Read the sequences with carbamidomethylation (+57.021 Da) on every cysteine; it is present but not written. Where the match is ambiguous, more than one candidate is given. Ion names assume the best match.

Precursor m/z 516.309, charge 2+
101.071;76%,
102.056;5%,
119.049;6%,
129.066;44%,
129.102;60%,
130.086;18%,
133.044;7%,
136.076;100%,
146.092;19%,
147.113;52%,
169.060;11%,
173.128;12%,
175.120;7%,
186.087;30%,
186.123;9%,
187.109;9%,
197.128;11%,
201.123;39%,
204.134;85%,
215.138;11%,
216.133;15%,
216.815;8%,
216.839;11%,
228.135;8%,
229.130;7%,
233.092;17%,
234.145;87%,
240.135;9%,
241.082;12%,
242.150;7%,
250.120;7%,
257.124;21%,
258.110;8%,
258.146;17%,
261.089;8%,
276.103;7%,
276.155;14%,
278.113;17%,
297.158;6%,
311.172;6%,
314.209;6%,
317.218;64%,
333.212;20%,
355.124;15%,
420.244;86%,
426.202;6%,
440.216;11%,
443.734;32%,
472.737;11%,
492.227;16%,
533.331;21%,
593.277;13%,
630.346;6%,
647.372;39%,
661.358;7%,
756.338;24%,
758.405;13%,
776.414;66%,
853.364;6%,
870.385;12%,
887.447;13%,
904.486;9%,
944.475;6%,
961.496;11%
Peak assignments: 147.113 -> y1 +K; 234.145 -> y2 +S; 533.331 -> y5 +VLS; 258.146 -> b2 +KE; 129.102 -> y1-H2O; 130.086 -> y1-NH3; 216.133 -> y2-H2O; 240.135 -> b2-H2O; 101.071 -> imm. Q; 102.056 -> imm. E
Sequences that fit:
  KEQLVLSSK | 0.80

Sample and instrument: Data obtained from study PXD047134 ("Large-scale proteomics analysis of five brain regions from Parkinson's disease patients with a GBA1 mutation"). Sample: Homo sapiens. Recorded for this sample: material: brain tissue; clinical group: idiopathic Parkinson's disease. Protein cleavage by trypsin. How were the spectra acquired? On Q Exactive HF, using HCD.